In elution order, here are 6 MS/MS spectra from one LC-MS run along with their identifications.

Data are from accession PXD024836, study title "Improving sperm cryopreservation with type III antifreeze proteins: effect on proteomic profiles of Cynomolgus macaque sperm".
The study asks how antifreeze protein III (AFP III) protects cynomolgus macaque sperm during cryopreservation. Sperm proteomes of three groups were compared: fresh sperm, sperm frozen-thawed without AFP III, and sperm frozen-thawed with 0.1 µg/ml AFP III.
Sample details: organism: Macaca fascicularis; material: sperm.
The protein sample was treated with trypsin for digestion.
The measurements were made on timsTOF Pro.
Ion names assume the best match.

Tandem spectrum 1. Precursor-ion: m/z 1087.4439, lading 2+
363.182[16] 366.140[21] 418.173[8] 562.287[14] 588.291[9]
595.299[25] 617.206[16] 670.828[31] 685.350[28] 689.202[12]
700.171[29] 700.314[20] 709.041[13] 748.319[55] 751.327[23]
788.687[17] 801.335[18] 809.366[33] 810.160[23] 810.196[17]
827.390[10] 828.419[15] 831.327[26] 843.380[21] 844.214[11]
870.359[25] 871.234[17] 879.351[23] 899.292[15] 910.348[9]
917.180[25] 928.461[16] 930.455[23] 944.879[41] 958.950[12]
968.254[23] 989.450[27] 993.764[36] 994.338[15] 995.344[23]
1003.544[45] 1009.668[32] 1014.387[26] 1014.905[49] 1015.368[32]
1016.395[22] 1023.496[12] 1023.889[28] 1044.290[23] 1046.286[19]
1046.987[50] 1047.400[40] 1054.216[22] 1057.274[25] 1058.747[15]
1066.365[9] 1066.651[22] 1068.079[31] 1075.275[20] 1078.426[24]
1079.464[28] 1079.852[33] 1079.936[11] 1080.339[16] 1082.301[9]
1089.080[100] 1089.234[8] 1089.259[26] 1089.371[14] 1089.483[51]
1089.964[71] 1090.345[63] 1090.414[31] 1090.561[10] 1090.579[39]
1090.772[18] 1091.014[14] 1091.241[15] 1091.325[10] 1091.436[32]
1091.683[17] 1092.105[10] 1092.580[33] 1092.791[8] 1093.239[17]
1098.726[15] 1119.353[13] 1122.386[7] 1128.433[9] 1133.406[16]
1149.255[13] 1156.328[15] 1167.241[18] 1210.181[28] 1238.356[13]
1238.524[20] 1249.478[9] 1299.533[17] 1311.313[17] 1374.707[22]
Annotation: y3 at 363.18 | b3 at 418.17 | y5 at 588.29 | y6 at 748.32 | b17^2+ at 1014.39 | precursor-H2O^2+ at 1078.43
Call: KEC[Carbamidomethyl]PPSC[Carbamidomethyl]HSDIDC[Carbamidomethyl]PQTDK (prob. 90%)

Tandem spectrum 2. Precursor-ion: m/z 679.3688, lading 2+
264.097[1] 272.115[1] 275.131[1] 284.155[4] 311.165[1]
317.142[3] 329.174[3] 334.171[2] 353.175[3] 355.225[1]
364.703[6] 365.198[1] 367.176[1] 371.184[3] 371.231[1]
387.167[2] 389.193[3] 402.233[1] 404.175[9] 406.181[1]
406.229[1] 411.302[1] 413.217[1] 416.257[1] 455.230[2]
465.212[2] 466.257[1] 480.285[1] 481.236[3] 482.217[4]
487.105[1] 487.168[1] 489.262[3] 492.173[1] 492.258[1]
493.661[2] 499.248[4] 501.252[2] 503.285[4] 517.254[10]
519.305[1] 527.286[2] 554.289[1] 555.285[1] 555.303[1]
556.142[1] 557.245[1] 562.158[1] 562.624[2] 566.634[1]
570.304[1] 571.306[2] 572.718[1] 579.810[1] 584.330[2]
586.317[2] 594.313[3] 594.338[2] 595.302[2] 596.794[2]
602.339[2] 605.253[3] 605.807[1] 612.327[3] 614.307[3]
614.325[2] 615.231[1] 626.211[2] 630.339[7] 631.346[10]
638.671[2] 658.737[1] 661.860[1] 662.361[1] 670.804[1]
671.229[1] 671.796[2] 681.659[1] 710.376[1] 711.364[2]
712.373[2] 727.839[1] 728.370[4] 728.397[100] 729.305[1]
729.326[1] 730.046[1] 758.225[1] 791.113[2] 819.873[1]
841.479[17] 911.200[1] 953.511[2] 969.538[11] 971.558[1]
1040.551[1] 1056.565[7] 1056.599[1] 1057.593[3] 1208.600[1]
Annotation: b3-H2O at 284.16 | internal TSQ at 317.14 | y6^2+ at 364.70 | b4-H2O at 371.18 | internal STSQ at 404.18 | y3 at 416.26 | a5 at 489.26 | b5-H2O at 499.25 | y4 at 503.29 | b5 at 517.25 | internal PQSQI at 554.29 | y10-H2O^2+ at 570.30 | b6-H2O at 612.33 | y5-NH3 at 614.33 | b6 at 630.34 | y5 at 631.35 | y6-NH3 at 711.36 | y6 at 728.40 | y7 at 841.48 | y8 at 969.54 | y9 at 1056.57
Call: LSTSQIPQSQIR (prob. 99%)

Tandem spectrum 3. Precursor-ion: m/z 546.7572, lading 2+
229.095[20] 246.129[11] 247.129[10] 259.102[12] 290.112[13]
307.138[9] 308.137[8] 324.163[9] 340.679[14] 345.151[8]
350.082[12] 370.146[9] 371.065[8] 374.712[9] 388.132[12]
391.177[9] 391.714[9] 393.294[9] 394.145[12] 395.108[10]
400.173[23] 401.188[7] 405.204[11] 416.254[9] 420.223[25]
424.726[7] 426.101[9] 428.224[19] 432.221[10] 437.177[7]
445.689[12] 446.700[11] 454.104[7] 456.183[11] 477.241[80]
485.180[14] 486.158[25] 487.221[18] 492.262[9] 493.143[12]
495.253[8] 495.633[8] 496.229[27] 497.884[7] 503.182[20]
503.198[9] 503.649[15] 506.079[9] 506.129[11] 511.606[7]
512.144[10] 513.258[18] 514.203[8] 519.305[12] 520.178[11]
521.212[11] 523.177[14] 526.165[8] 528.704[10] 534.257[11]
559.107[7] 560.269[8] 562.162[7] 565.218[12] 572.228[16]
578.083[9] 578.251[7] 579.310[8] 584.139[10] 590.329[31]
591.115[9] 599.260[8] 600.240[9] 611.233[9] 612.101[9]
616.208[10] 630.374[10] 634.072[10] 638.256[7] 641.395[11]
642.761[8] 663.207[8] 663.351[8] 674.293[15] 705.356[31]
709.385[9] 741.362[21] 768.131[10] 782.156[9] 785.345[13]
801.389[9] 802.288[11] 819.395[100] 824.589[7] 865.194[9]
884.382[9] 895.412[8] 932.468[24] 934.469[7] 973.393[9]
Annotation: a2 at 246.13 | y2-NH3 at 290.11 | y2 at 307.14 | b3-H2O at 370.15 | y3 at 420.22 | y4 at 477.24 | b4-H2O at 485.18 | b4-NH3 at 486.16 | b4 at 503.20 | y5 at 590.33 | y6 at 705.36 | y7-H2O at 801.39 | y7 at 819.40 | y8 at 932.47
Call: C[Carbamidomethyl]LNDIGIC[Carbamidomethyl]K (prob. 99%)

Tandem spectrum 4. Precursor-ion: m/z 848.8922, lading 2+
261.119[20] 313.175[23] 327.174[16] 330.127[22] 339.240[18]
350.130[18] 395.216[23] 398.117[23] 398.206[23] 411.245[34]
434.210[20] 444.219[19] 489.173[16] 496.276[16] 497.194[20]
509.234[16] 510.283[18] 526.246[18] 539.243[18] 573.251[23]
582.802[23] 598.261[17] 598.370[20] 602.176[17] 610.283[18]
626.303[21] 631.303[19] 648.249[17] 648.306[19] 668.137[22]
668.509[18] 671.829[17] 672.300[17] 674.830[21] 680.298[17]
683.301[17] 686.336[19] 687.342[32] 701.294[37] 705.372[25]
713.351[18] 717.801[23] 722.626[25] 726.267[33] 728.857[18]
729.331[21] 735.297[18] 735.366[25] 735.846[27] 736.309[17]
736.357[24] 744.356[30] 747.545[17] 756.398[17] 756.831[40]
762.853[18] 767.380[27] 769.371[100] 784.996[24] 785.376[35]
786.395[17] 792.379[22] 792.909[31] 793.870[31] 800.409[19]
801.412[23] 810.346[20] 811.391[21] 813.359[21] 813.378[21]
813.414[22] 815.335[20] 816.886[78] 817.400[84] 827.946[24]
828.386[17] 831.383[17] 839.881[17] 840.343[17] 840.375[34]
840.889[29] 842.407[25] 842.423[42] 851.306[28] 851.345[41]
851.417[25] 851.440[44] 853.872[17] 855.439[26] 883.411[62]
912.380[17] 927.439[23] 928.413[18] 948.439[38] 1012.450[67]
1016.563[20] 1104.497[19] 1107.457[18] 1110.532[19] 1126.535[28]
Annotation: y3 at 411.25 | y11-H2O^2+ at 683.30 | y6-CH4SO at 705.37 | y12^2+ at 756.83 | y6 at 769.37 | y13^2+ at 813.38 | precursor-H2O^2+ at 839.88 | precursor-NH3^2+ at 840.38 | y7 at 883.41 | b8 at 928.41 | y8 at 1012.45
Call: ALEEELENPM[Oxidation]NVHR (prob. 90%)

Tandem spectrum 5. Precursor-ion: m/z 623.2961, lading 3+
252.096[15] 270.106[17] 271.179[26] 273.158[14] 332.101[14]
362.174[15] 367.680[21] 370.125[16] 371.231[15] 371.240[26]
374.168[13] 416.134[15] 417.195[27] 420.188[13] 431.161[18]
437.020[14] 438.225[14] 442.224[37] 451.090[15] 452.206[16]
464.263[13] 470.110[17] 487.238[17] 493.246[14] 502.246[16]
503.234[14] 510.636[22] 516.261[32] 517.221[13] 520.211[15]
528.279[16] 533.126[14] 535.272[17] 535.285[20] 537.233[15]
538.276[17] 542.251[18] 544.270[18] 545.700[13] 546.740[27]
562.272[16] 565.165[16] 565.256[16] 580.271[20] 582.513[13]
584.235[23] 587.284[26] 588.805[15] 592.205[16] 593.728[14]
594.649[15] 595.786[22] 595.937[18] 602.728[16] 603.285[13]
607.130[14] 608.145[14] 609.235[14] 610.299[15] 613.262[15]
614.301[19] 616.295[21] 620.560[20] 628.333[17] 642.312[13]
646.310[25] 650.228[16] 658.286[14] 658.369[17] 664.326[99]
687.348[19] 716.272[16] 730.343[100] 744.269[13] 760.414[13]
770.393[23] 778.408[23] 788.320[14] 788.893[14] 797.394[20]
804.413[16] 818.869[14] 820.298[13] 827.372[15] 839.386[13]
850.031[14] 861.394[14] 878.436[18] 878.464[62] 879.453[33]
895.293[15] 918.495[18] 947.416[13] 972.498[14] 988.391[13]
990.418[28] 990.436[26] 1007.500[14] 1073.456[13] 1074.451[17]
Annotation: b3 at 371.24 | y4 at 464.26 | y5 at 535.29 | b9-H2O^2+ at 537.23 | y6-H2O at 646.31 | y6 at 664.33 | b6 at 730.34 | b7-CH4SO at 797.39 | y14-NH3^2+ at 818.87 | y14^2+ at 827.37 | b7 at 861.39 | y8 at 878.46 | b8 at 990.44 | y9 at 1007.50 | b9-H2O at 1073.46 | b9-NH3 at 1074.45
Call: TIRPM[Oxidation]DMETIEASVMK (prob. 95%)

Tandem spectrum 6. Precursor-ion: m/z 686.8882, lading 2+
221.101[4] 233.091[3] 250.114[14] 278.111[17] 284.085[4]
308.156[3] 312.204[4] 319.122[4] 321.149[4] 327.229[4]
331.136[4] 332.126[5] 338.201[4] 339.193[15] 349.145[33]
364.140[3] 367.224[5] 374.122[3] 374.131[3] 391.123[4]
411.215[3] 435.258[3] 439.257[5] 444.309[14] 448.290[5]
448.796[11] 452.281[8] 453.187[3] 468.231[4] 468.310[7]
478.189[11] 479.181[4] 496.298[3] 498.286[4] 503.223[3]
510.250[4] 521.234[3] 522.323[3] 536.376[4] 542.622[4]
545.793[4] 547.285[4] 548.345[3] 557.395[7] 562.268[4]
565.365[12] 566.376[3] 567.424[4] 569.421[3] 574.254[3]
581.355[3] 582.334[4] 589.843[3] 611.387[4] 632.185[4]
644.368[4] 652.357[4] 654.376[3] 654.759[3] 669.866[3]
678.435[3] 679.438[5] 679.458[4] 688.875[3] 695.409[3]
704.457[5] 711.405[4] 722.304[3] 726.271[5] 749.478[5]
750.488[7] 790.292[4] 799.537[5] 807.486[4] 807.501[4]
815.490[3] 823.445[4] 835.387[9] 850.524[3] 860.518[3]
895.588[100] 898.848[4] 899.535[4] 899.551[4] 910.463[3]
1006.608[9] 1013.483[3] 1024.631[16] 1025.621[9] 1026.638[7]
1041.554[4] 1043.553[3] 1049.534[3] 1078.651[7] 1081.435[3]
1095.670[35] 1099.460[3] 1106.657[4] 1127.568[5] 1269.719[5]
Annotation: a2 at 250.11 | b2 at 278.11 | a3 at 321.15 | b3-H2O at 331.14 | b3-NH3 at 332.13 | b3 at 349.15 | y4 at 444.31 | internal PLQL at 452.28 | internal LQLL at 468.31 | b4 at 478.19 | y10^2+ at 548.35 | y5 at 557.40 | internal PLQLL at 565.37 | y8 at 895.59 | y9-H2O at 1006.61 | y9 at 1024.63 | y10-NH3 at 1078.65 | y10 at 1095.67
Call: NYAEPLQLLLAK (prob. 90%)